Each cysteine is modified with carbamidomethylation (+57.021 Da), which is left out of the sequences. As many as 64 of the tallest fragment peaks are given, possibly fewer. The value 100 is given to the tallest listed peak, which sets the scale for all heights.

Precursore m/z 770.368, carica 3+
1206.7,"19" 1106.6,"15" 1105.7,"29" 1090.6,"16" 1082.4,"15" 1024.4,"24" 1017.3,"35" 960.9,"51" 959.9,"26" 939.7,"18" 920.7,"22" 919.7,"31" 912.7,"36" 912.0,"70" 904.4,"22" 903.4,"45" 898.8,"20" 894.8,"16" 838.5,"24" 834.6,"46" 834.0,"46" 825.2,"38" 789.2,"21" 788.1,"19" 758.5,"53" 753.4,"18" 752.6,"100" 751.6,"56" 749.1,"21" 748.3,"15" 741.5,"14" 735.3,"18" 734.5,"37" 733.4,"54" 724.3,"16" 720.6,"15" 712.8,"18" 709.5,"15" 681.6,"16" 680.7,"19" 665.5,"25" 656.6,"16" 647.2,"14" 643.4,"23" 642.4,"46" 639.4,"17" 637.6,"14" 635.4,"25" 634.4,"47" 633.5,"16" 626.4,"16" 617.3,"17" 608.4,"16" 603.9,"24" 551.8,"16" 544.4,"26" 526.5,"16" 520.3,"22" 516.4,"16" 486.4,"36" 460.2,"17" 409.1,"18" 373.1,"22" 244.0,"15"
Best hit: NEEIGVGFNAATGEWVNMIEK as its M+1 isotope (confidence 90%)
Chemical formula: C101H154N26O34S; Monoisotopic mass: 2307.0841 Da; Share of listed intensity explained: 36%; Bond coverage: 11 of 20; Taxon: Bacillus subtilis; Stretches of unproven order: N1-E3, G5-V6, G7-A10, G13-E14, M18-I19, E20-K21
Peaks accounted for: [(373.1, "b3"), (486.4, "b4"), (516.4, "b10²⁺"), (520.3, "y4"), (551.8, "b11²⁺"), (603.9, "y10²⁺"), (634.4, "y5"), (635.4, "y5 iso1"), (639.4, "y11²⁺"), (642.4, "b6"), (643.4, "b6 iso1"), (733.4, "y6"), (834.0, "y15²⁺"), (912.0, "y17²⁺"), (919.7, "y7"), (920.7, "y7 iso1"), (1017.3, "b19²⁺"), (1105.7, "y9"), (1106.6, "y9 iso1"), (1206.7, "y10")]

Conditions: Sample organism: Bacillus subtilis subsp. subtilis str. 168. It compares small protein enrichment on small-pore solid phase material, alternative proteases to trypsin (Lys-C, Arg-C, chymotrypsin) and a proteogenomic search database, and applies the protocol to cells grown under 14 conditions. Experimental condition: strain: 168 trp+; material: cells (intracellular proteins); extract: Lys-C digest; method: LTQ Orbitrap Elite, CID. Proteins were subjected to digestion with trypsin. These are CID spectra. Low-resolution MS/MS; allow 0.5 m/z on fragment masses.